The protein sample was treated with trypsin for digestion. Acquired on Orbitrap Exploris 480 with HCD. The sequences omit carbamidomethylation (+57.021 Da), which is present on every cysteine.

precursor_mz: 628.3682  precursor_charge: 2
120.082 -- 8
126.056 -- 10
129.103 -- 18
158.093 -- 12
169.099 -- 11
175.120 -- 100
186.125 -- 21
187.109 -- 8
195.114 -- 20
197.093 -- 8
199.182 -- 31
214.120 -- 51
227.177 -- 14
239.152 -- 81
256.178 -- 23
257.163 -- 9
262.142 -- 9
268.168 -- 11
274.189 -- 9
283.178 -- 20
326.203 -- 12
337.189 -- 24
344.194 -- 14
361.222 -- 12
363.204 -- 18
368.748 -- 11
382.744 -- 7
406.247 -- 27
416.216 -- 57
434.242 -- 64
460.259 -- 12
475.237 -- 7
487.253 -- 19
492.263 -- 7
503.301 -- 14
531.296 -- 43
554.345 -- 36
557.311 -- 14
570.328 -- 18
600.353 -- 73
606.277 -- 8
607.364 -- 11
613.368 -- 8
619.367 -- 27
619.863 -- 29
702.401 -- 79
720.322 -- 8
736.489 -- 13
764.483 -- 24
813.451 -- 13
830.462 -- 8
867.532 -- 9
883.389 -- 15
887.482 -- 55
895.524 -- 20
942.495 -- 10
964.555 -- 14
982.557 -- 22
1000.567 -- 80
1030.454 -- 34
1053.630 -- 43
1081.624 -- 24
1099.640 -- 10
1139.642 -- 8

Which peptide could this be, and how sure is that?
  VRIGQPIMSVR, probability 0.99

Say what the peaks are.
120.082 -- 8 n/a
126.056 -- 10 n/a
129.103 -- 18 n/a
158.093 -- 12 y1-NH3
169.099 -- 11 internal SV-H2O
175.120 -- 100 y1
186.125 -- 21 n/a
187.109 -- 8 internal SV
195.114 -- 20 n/a
197.093 -- 8 n/a
199.182 -- 31 n/a
214.120 -- 51 n/a
227.177 -- 14 n/a
239.152 -- 81 b2-NH3
256.178 -- 23 b2
257.163 -- 9 y2-NH3
262.142 -- 9 n/a
268.168 -- 11 n/a
274.189 -- 9 y2
283.178 -- 20 n/a
326.203 -- 12 b6^2
337.189 -- 24 n/a
344.194 -- 14 y3-NH3
361.222 -- 12 y3
363.204 -- 18 n/a
368.748 -- 11 n/a
382.744 -- 7 b7^2
406.247 -- 27 n/a
416.216 -- 57 n/a
434.242 -- 64 n/a
460.259 -- 12 n/a
475.237 -- 7 y4-NH3
487.253 -- 19 n/a
492.263 -- 7 y4
503.301 -- 14 n/a
531.296 -- 43 n/a
554.345 -- 36 b5
557.311 -- 14 n/a
570.328 -- 18 y10-NH3^2
600.353 -- 73 n/a
606.277 -- 8 n/a
607.364 -- 11 n/a
613.368 -- 8 n/a
619.367 -- 27 p-H2O^2
619.863 -- 29 p-NH3^2
702.401 -- 79 y6
720.322 -- 8 n/a
736.489 -- 13 a7
764.483 -- 24 b7
813.451 -- 13 n/a
830.462 -- 8 y7
867.532 -- 9 a8
883.389 -- 15 n/a
887.482 -- 55 y8
895.524 -- 20 b8
942.495 -- 10 n/a
964.555 -- 14 b9-H2O
982.557 -- 22 b9
1000.567 -- 80 y9
1030.454 -- 34 n/a
1053.630 -- 43 a10
1081.624 -- 24 b10
1099.640 -- 10 n/a
1139.642 -- 8 y10-NH3

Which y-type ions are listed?
y1, y2, y3, y4, y6, y7, y8 and y9.